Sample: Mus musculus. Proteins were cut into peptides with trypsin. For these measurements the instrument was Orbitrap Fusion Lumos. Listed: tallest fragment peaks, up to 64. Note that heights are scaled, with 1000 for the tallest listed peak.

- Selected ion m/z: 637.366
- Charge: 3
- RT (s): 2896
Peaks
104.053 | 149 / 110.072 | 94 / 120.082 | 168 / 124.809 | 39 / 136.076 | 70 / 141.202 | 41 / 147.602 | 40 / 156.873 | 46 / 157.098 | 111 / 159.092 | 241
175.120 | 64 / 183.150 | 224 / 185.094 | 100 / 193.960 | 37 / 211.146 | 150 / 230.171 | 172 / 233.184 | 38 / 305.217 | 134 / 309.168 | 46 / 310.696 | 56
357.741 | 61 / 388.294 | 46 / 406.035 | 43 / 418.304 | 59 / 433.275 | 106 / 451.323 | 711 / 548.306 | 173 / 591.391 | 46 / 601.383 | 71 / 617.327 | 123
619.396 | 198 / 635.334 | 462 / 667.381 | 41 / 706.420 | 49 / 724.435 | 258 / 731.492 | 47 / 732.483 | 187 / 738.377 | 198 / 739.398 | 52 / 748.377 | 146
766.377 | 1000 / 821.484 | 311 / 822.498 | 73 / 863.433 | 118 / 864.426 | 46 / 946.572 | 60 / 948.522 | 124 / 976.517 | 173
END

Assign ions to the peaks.
y_1 at 451.323 | y_3 at 724.435 | y_4 at 821.484 | b_1 at 433.275 | b_2 at 548.306 | b_3 at 635.334 | b_4 at 766.377 | b_5 at 863.433 | b_6 at 976.517 | y_2-18 at 619.396 | y_2-17^2 at 310.696 | y_3-18 at 706.420 | b_3-18 at 617.327 | b_4-18 at 748.377 | a_4 at 738.377 | a_6 at 948.522 | PS-28 internal at 157.098 | PI-28 internal at 183.150 | PS internal at 185.094 | PI internal at 211.146 | imm. M at 104.053 | imm. W at 159.092 | cleaved tag at 305.217

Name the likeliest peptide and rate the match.
[+304.2071]-QDSMPILPSWK[+304.2071]
ID confidence: 0.99

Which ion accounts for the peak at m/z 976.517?
m/z 976.517 represents b_6, namely the first 6 residues (QDSMPI), charge 1+.

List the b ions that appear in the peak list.
b1, b2, b3, b4, b5 and b6.

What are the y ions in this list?
y1, y3 and y4.

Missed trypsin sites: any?
None.